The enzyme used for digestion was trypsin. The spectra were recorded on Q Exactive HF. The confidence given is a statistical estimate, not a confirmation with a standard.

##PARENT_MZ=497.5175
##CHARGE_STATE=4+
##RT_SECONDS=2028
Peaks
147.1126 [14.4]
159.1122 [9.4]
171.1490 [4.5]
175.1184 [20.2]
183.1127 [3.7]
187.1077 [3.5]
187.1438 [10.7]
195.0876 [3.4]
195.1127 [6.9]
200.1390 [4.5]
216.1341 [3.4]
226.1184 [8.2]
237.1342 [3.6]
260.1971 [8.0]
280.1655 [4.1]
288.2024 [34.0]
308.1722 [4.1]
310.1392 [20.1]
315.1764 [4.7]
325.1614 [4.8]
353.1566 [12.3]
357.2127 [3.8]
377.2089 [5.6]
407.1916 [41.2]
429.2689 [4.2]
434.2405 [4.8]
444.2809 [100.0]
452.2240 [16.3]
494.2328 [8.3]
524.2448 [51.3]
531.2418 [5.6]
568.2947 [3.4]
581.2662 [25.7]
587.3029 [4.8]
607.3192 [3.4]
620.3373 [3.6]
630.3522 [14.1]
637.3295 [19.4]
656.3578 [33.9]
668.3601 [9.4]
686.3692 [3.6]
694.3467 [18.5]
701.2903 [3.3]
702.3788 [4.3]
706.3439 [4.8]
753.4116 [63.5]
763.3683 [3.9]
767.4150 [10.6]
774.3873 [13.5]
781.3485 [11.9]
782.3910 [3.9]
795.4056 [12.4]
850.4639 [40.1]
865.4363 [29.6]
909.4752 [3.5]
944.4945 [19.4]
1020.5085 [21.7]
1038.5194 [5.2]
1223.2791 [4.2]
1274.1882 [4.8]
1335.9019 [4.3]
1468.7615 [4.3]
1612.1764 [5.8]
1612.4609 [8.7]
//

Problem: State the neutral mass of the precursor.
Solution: The m/z less the proton mass (1.00728), all multiplied by 4, is 1986.041 Da.

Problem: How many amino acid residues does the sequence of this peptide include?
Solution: Residues: 19.

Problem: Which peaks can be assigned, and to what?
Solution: 147.1126 = y1 +K, 260.1971 = y2 +I, 444.2809 = y4 +PS, 656.3578 = y6 +PD, 753.4116 = y7 +P, 377.2089 = y7²⁺, 850.4639 = y8 +P, 944.4945 = y18²⁺, 187.1077 = b2 +VS, 452.2240 = b5 +GAH, 226.1184 = b3-H2O, 159.1122 = a2, 216.1341 = a3, 308.1722 = AHV internal, 310.1392 = PPD internal, 353.1566 = SGAH internal, 407.1916 = PPPD internal

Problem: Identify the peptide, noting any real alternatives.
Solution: VSGAHVEISKEPPPDPSIK [secure, 99%]